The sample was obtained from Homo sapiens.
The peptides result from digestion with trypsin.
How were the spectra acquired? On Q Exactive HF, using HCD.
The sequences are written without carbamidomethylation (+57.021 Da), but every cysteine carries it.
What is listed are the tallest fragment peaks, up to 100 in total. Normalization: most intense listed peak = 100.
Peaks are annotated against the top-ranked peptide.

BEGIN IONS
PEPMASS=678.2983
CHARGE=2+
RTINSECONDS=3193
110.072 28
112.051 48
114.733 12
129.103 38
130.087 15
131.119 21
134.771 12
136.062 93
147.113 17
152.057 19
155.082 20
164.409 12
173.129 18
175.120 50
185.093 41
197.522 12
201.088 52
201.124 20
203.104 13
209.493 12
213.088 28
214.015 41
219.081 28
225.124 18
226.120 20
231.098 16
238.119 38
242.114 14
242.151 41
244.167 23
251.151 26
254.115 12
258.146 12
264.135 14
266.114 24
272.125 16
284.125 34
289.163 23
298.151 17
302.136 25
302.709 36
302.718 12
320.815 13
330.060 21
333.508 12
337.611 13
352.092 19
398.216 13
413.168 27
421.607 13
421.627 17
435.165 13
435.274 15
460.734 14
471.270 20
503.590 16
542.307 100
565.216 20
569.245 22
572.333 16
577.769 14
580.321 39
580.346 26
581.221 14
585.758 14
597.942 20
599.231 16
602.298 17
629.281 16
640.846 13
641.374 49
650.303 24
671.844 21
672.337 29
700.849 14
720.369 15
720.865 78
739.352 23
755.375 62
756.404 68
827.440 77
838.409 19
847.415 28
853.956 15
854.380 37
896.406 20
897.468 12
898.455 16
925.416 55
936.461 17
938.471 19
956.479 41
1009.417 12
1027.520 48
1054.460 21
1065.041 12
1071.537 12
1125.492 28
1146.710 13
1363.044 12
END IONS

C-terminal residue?
R, that is, arginine.

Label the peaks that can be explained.
ion	m/z
y1	175.120
y2	289.163
y4	569.245
y6	739.352
y7	854.380
y8	925.416
y9	1054.460
y10	1125.492
b2	231.098
b3	302.136
y4-H3PO4	471.270
y5-H3PO4	542.307
y6-H3PO4	641.374
y7-H3PO4	756.404
y8-H3PO4	827.440
y9-H3PO4	956.479
y10-H3PO4	1027.520
b2-H2O	213.088
b3-H2O	284.125
b4-H2O	413.168
b6-H2O	599.231
a2	203.104
int AEA-H2O	254.115
int AEA	272.125

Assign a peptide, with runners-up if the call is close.
ETAEADVAS[+79.9663]LNR
Confidence: 99%

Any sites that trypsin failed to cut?
No missed cleavages.

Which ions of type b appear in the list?
b2 and b3.

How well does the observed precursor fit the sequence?
Theoretical m/z 678.2956; mass error +4.0 ppm.

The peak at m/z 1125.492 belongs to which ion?
The annotation at m/z 1125.492 is y10, which stands for the last 10 residues (AEADVASLNR), charge 1+.